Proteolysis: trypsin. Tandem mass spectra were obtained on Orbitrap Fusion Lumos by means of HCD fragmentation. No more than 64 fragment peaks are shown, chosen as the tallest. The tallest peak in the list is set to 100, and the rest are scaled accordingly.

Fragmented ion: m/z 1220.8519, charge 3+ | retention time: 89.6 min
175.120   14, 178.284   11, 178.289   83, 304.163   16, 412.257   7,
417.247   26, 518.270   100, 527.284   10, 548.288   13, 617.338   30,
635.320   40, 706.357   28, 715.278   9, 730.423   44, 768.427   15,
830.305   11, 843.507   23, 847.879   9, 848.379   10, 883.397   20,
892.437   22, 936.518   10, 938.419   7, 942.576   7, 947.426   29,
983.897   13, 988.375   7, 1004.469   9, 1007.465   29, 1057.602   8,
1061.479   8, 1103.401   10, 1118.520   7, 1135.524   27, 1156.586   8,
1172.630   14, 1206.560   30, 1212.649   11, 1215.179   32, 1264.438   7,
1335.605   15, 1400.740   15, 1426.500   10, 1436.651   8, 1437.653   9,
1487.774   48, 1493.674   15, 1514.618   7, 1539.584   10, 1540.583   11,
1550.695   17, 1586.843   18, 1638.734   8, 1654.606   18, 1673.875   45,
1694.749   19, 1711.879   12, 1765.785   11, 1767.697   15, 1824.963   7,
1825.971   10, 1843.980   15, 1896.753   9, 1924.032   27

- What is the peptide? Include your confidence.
  MFSGEYDSADC(+57.02)YLDIQAGSGGTEAQDWASMLER, probability 0.99

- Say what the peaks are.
  175.120 = y_1, 304.163 = y_2, 417.247 = y_3, 548.288 = y_4, 635.320 = y_5, 706.357 = y_6, 892.437 = y_7, 1007.465 = y_8, 1135.524 = y_9, 1206.560 = y_10, 1335.605 = y_11, 1436.651 = y_12, 1493.674 = y_13, 1550.695 = y_14, 1694.749 = y_16, 847.879 = y_16(2+), 1765.785 = y_17, 883.397 = y_17(2+), 947.426 = y_18(2+), 1061.479 = y_20(2+), 715.278 = b_6, 830.305 = b_7, 988.375 = b_9, 1103.401 = b_10, 1426.500 = b_12, 1539.584 = b_13, 1654.606 = b_14, 1767.697 = b_15, 938.419 = y_18-H2O(2+), 1215.179 = parent-NH3(3+), 848.379 = y_16(2+) M+1, 1437.653 = y_12 M+1, 1540.583 = b_13 M+1

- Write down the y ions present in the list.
  y1, y2, y3, y4, y5, y6, y7, y8, y9, y10, y11, y12, y13, y14, y16, y17, y18 and y20.

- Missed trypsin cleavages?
  It has none.

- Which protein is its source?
  Peptide chain release factor 2 (prfB, P66024), residues 118 to 150.